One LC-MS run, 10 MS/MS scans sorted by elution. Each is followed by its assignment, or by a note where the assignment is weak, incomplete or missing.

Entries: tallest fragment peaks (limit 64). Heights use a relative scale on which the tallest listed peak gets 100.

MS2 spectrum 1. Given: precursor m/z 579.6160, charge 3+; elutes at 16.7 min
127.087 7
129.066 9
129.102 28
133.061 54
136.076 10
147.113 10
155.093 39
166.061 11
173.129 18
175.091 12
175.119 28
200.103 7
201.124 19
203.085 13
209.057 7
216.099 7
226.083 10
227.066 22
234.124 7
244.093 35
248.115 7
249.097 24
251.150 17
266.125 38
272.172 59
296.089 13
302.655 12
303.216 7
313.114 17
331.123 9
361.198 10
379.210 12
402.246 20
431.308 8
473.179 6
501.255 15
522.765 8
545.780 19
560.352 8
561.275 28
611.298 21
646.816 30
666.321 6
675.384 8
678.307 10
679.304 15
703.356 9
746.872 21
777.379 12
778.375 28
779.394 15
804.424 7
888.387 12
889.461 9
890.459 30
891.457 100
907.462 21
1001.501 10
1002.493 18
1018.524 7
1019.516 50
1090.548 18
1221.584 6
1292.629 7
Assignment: DQSLAMAQSEDEKRK picked at isotope +1
Reliability: 99%
Intensity explained: 49% | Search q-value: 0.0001 | Protein match: Gamma taxilin (EmuJ_001150300, A0A068YNW0)
Peak labels: 147.11: y1 | 303.22: y2 | 431.31: y3 | 560.35: y4 | 675.38: y5 | 804.42: y6 | 891.46: y7 | 1019.52: y8 | 1090.55: y9 | 545.78: y9^2 | 1221.58: y10 | 611.30: y10^2 | 1292.63: y11 | 646.82: y11^2 | 703.36: y12^2 | 746.87: y13^2 | 244.09: b2 | 331.12: b3 | 129.10: y1-18 | 1001.50: y8-18 | 1002.49: y8-17 | 501.26: y8-18^2 | 226.08: b2-18 | 227.07: b2-17 | 313.11: b3-18 | 216.10: a2 | 173.13: internal SL-28 | 175.09: internal AM-28 | 200.10: internal AQ | 201.12: internal SL | 203.09: internal AM

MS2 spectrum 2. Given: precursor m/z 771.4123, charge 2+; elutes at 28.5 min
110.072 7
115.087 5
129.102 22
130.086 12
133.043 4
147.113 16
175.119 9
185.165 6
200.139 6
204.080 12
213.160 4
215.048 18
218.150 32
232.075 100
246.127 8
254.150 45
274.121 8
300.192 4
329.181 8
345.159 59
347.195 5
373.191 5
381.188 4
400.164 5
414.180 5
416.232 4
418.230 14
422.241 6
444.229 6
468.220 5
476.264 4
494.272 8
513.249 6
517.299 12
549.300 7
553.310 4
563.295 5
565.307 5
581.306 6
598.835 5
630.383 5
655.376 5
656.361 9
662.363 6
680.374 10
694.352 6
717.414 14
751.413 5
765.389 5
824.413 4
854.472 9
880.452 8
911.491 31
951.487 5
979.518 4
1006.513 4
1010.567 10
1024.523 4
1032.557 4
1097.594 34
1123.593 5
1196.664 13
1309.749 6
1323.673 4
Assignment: AC[Carbamidomethyl]LVSVGHSIVAEAK picked at isotope +1
Reliability: 99%
Intensity explained: 73% | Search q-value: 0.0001 | Protein match: Alpha actinin sarcomeric (EmuJ_000856100, A0A068Y8Y2)
Peak labels: 147.11: y1 | 218.15: y2 | 347.20: y3 | 418.23: y4 | 517.30: y5 | 630.38: y6 | 717.41: y7 | 854.47: y8 | 911.49: y9 | 1010.57: y10 | 1097.59: y11 | 549.30: y11^2 | 1196.66: y12 | 598.84: y12^2 | 1309.75: y13 | 655.38: y13^2 | 232.08: b2 | 345.16: b3 | 444.23: b4 | 824.41: b8 | 1024.52: b10 | 1123.59: b11 | 1323.67: b13 | 129.10: y1-18 | 130.09: y1-17 | 200.14: y2-18 | 329.18: y3-18 | 513.25: b5-18 | 1006.51: b10-18 | 204.08: a2 | 416.23: a4 | 185.17: internal LV-28 | 213.16: internal LV | 246.13: internal C[Carbamidomethyl]L-28 | 274.12: internal C[Carbamidomethyl]L | 300.19: internal LVS | 373.19: internal C[Carbamidomethyl]LV | 381.19: internal SVGH | 110.07: immonium H | 133.04: immonium C(cam)

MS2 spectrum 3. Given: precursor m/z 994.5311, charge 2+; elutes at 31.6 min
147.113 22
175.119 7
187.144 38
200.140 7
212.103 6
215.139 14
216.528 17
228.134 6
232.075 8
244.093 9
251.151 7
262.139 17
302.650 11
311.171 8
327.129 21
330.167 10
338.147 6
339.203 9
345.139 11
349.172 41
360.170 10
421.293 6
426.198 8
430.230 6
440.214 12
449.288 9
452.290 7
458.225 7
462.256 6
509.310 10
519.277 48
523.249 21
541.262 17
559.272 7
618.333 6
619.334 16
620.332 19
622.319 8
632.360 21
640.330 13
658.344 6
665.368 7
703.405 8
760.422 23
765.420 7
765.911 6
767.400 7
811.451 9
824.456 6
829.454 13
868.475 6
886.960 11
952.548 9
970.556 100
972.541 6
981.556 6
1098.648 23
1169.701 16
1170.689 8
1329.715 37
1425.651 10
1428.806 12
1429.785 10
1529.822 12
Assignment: TLDGATVC[Carbamidomethyl]AKPLGAIGISDK picked at isotope +1
Reliability: 99%
Intensity explained: 71% | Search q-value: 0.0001 | Protein match: Fascin 2 (EmuJ_000181100, A0A087W040)
Peak labels: 147.11: y1 | 262.14: y2 | 349.17: y3 | 462.26: y4 | 519.28: y5 | 632.36: y6 | 703.41: y7 | 760.42: y8 | 970.56: y10 | 1098.65: y11 | 1169.70: y12 | 1329.72: y13 | 665.37: y13^2 | 1428.81: y14 | 1529.82: y15 | 765.42: y15^2 | 829.45: y17^2 | 886.96: y18^2 | 215.14: b2 | 330.17: b3 | 458.23: b5 | 559.27: b6 | 658.34: b7 | 952.55: y10-18 | 440.21: b5-18 | 541.26: b6-18 | 640.33: b7-18 | 187.14: a2 | 430.23: a5 | 200.14: internal AK | 232.08: internal C[Carbamidomethyl]A | 244.09: internal DGA | 339.20: internal PLGA | 345.14: internal DGAT | 360.17: internal C[Carbamidomethyl]AK | 452.29: internal PLGAI | 509.31: internal PLGAIG

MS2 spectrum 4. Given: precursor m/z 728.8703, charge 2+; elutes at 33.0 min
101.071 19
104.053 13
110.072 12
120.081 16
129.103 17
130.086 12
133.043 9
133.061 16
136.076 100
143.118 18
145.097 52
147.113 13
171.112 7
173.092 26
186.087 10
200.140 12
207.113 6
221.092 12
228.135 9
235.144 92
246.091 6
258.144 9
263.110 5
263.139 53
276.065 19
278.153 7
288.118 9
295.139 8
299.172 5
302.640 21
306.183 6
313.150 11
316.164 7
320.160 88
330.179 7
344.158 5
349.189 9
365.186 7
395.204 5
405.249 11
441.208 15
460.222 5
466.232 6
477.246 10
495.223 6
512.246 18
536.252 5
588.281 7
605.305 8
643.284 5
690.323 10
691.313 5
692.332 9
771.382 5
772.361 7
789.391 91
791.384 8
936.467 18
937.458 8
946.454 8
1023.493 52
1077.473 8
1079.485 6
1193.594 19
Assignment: VYGISFPSQQAMK picked at isotope +1
Reliability: 99%
Intensity explained: 71% | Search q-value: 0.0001 | Protein match: threonine--tRNA ligase (EmuJ_000375800, A0A068Y0I8)
Peak labels: 147.11: y1 | 278.15: y2 | 349.19: y3 | 477.25: y4 | 605.31: y5 | 692.33: y6 | 789.39: y7 | 395.20: y7^2 | 936.47: y8 | 1023.49: y9 | 512.25: y9^2 | 1193.59: y11 | 263.14: b2 | 320.16: b3 | 129.10: y1-18 | 130.09: y1-17 | 460.22: y4-17 | 588.28: y5-17 | 771.38: y7-18 | 772.36: y7-17 | 235.14: a2 | 143.12: internal GI-28 | 171.11: internal GI | 221.09: internal YG | 258.14: internal GIS | 295.14: internal PSQ-18 | 313.15: internal PSQ | 344.16: internal SQQ | 441.21: internal PSQQ | 643.28: internal PSQQAM | 101.07: immonium Q | 104.05: immonium M | 120.08: immonium F | 136.08: immonium Y

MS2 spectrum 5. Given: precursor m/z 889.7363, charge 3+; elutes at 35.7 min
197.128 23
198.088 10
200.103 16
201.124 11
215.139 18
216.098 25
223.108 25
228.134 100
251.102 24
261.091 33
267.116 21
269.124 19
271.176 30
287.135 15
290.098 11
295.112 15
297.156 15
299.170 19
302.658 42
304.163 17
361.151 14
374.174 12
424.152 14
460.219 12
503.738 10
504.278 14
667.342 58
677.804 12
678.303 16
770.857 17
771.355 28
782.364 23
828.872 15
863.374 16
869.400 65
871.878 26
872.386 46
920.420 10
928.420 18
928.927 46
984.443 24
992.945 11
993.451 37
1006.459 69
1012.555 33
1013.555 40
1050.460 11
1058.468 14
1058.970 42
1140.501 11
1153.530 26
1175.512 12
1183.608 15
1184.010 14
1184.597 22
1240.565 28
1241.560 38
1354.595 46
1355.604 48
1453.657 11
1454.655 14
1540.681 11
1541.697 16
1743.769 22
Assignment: VAGASYMELSDSVNSFHSDYTVER picked at isotope +3
Reliability: 60%
Competing matches: VAGASYMELSDSVN[Deamidated]SFHSDYTVER picked at isotope +2 (40%)
A deamidated peptide is hard to tell from a heavier isotope of the unmodified one.
Protein match: Probable imidazolonepropionase (EmuJ_001045500, A0A068YKP8)
Peak labels (first sequence): 304.16: y2 | 504.28: y4 | 667.34: y5 | 782.36: y6 | 869.40: y7 | 1006.46: y8 | 503.74: y8^2 | 1153.53: y9 | 1240.57: y10 | 1354.60: y11 | 677.80: y11^2 | 1453.66: y12 | 1540.68: y13 | 770.86: y13^2 | 871.88: y15^2 | 928.42: y16^2 | 992.95: y17^2 | 1058.47: y18^2 | 228.13: b3 | 299.17: b4 | 287.14: y2-17 | 863.37: y15-17^2 | 984.44: y17-17^2 | 271.18: a4 | 198.09: internal GAS-18 | 200.10: internal AGA | 201.12: internal LS | 216.10: internal GAS | 223.11: internal SY-28 | 251.10: internal SY | 261.09: internal ME | 267.12: internal YM-28 | 290.10: internal SDS | 295.11: internal YM | 374.17: internal MEL | 424.15: internal YME | 678.30: y11^2 iso1 | 771.36: y13^2 iso1 | 872.39: y15^2 iso1 | 928.93: y16^2 iso1 | 993.45: y17^2 iso1 | 1058.97: y18^2 iso1 | 1241.56: y10 iso1 | 1355.60: y11 iso1 | 1454.66: y12 iso1 | 1541.70: y13 iso1

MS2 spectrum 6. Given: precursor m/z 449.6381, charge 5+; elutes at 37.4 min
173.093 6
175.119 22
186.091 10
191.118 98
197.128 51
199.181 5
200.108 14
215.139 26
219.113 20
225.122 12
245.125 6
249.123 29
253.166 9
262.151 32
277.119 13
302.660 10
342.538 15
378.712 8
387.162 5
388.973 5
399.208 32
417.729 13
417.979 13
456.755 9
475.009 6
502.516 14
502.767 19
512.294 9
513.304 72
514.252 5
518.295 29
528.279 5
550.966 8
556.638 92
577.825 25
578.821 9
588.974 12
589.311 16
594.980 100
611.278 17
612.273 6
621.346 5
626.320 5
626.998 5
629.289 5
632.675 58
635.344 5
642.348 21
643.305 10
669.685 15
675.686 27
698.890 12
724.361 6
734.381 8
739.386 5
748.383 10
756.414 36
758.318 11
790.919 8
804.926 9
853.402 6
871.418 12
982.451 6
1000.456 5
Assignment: AFELDDRLEEIRPFLHSR picked at isotope +1
Reliability: 99%
Intensity explained: 66% | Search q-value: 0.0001 | Protein match: 26S proteasome regulatory subunit RPN3 (EmuJ_000395500, A0A068Y3Q4)
Peak labels: 175.12: y1 | 262.15: y2 | 399.21: y3 | 200.11: y3^2 | 512.29: y4 | 756.41: y6 | 378.71: y6^2 | 513.30: y8^2 | 342.54: y8^3 | 577.83: y9^2 | 642.35: y10^2 | 698.89: y11^2 | 518.30: y12^3 | 556.64: y13^3 | 594.98: y14^3 | 632.68: y15^3 | 675.69: y16^3 | 219.11: b2 | 245.13: y2-17 | 739.39: y6-17 | 191.12: a2 | 249.12: internal FE-28 | 277.12: internal FE | 387.16: internal DDR | 528.28: internal RLEE

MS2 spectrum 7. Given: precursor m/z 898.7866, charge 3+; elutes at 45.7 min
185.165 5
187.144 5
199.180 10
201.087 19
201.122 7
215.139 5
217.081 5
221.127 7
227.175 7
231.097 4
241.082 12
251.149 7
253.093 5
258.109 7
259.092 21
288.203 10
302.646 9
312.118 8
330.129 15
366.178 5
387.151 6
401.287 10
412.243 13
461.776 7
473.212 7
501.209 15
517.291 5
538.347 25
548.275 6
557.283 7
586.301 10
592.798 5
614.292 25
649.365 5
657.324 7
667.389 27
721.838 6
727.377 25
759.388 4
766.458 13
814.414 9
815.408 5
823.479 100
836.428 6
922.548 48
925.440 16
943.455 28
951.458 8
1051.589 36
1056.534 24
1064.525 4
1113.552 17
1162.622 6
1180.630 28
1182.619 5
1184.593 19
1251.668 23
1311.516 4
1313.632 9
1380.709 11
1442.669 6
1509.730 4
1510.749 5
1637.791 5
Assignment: TFDHLLSEIGAEEAEEVGVEHLLR picked at isotope +1
Reliability: 99%
Intensity explained: 91% | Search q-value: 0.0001 | Protein match: 26S proteasome non ATPase regulatory subunit 7 (EmuJ_000687300, A0A068Y4B6)
Peak labels: 288.20: y2 | 401.29: y3 | 538.35: y4 | 667.39: y5 | 766.46: y6 | 823.48: y7 | 412.24: y7^2 | 922.55: y8 | 461.78: y8^2 | 1051.59: y9 | 1180.63: y10 | 1251.67: y11 | 1380.71: y12 | 501.21: b4 | 614.29: b5 | 727.38: b6 | 814.41: b7 | 943.46: b8 | 1056.53: b9 | 1113.55: b10 | 557.28: b10^2 | 1184.59: b11 | 592.80: b11^2 | 1313.63: b12 | 657.32: b12^2 | 1442.67: b13 | 721.84: b13^2 | 517.29: y9-18^2 | 1162.62: y10-18 | 925.44: b8-18 | 548.28: b10-18^2 | 221.13: a2 | 473.21: a4 | 586.30: a5 | 199.18: internal LL-28 | 201.09: internal AE | 201.12: internal LS | 217.08: internal SE | 227.18: internal LL | 231.10: internal EE-28 | 241.08: internal EE-18 | 251.15: internal HL | 253.09: internal DH | 258.11: internal GAE | 259.09: internal EE | 312.12: internal AEE-18 | 330.13: internal AEE | 366.18: internal DHL | 387.15: internal GAEE

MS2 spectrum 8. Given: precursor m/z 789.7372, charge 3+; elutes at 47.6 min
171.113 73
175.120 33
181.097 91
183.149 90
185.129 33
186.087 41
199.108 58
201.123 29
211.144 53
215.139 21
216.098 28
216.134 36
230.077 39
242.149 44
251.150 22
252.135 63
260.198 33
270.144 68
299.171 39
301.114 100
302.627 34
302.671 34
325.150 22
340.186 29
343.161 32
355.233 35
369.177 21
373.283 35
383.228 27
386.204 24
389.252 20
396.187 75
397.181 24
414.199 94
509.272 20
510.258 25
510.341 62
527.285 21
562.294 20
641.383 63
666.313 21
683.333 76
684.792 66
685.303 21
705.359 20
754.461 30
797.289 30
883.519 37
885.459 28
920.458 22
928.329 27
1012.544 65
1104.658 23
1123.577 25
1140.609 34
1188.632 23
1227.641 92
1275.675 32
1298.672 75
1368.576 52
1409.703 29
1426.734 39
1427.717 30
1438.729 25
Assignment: GSPTAIANDIQASQEEIMHLLK picked at isotope +1
Reliability: 95%
Intensity explained: 48% | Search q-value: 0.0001 | Protein match: Talin 2 (EmuJ_001166200, A0A068XTY4)
Peak labels: 260.20: y2 | 373.28: y3 | 510.34: y4 | 641.38: y5 | 754.46: y6 | 883.52: y7 | 1012.54: y8 | 1140.61: y9 | 1227.64: y10 | 1298.67: y11 | 1426.73: y12 | 920.46: y16^2 | 343.16: b4 | 414.20: b5 | 527.29: b6 | 1123.58: y9-17 | 562.29: y9-17^2 | 1409.70: y12-17 | 705.36: y12-17^2 | 325.15: b4-18 | 396.19: b5-18 | 509.27: b6-18 | 386.20: a5 | 252.14: internal PTA-18 | 270.14: internal PTA | 299.17: internal IAN | 301.11: internal AND | 383.23: internal PTAI

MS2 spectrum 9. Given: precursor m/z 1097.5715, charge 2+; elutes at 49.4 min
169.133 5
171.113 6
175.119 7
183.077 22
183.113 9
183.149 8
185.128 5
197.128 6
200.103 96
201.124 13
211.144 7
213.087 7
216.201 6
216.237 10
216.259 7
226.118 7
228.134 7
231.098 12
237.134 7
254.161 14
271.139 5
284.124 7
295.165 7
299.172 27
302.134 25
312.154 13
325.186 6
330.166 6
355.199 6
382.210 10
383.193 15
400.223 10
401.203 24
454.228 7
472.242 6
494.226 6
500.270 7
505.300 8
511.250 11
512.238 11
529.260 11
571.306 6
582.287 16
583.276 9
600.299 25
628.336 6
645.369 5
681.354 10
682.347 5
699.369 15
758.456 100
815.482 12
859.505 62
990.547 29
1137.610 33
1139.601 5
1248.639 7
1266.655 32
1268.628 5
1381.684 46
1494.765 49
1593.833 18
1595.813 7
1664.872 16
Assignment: AQVTEAVLDEFMTPRPLYL picked at isotope +1
Reliability: 99%
Intensity explained: 85% | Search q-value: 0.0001 | Protein match: Tryptophan--tRNA ligase, cytoplasmic (EmuJ_000394100, A0A068XWZ2)
Peak labels: 295.17: y2 | 505.30: y4 | 758.46: y6 | 859.51: y7 | 990.55: y8 | 1137.61: y9 | 1266.66: y10 | 1381.68: y11 | 1494.77: y12 | 1593.83: y13 | 1664.87: y14 | 200.10: b2 | 299.17: b3 | 400.22: b4 | 529.26: b5 | 600.30: b6 | 699.37: b7 | 1248.64: y10-18 | 183.08: b2-17 | 382.21: b4-18 | 383.19: b4-17 | 511.25: b5-18 | 512.24: b5-17 | 582.29: b6-18 | 583.28: b6-17 | 681.35: b7-18 | 682.35: b7-17 | 171.11: internal AV | 183.11: internal VT-18 | 183.15: internal PL-28 | 201.12: internal VT | 211.14: internal PL | 213.09: internal TE-18 | 228.13: internal QV | 231.10: internal TE | 254.16: internal PR | 284.12: internal TEA-18 | 302.13: internal TEA | 312.15: internal VTE-18 | 330.17: internal VTE | 401.20: internal VTEA

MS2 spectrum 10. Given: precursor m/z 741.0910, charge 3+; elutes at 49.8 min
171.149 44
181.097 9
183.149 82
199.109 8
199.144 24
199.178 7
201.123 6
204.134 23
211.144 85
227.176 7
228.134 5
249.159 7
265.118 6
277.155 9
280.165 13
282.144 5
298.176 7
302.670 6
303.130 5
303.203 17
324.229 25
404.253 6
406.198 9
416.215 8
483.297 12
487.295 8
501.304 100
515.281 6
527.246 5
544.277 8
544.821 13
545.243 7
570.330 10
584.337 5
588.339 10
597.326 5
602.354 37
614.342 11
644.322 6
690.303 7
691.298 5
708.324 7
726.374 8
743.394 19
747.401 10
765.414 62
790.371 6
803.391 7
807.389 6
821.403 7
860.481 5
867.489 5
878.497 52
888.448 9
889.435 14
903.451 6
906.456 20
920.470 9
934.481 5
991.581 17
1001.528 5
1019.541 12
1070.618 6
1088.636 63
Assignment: VVTSNLEYLLPLIYTPTVGK picked at isotope +1
Reliability: 99%
Intensity explained: 86% | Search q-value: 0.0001 | Protein match: NADP dependent malic enzyme (EmuJ_000695200, A0A068Y3R1)
Peak labels: 204.13: y2 | 303.20: y3 | 404.25: y4 | 501.30: y5 | 602.35: y6 | 765.41: y7 | 878.50: y8 | 991.58: y9 | 1088.64: y10 | 544.82: y10^2 | 199.14: b2 | 743.39: b7 | 906.46: b8 | 1019.54: b9 | 483.30: y5-18 | 584.34: y6-18 | 747.40: y7-18 | 860.48: y8-18 | 487.30: y9-18^2 | 1070.62: y10-18 | 597.33: b6-17 | 726.37: b7-17 | 888.45: b8-18 | 889.44: b8-17 | 1001.53: b9-18 | 171.15: a2 | 181.10: internal TP-18 | 183.15: internal LP-28 | 199.11: internal TP | 201.12: internal VT | 211.14: internal LP | 227.18: internal LL | 228.13: internal NL | 249.16: internal YL-28 | 265.12: internal YT | 277.16: internal YL | 280.17: internal PTV-18 | 298.18: internal PTV | 303.13: internal TSN | 324.23: internal LLP | 406.20: internal LEY | 416.22: internal TSNL | 588.34: internal PLIYT

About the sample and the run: organism=Echinococcus multilocularis. Conditions of this sample: material: metacestode vesicle tissue; method: nanoLC C18, Q Exactive, data-dependent label-free. The proteins were cleaved with trypsin. Fragment ions were generated by HCD.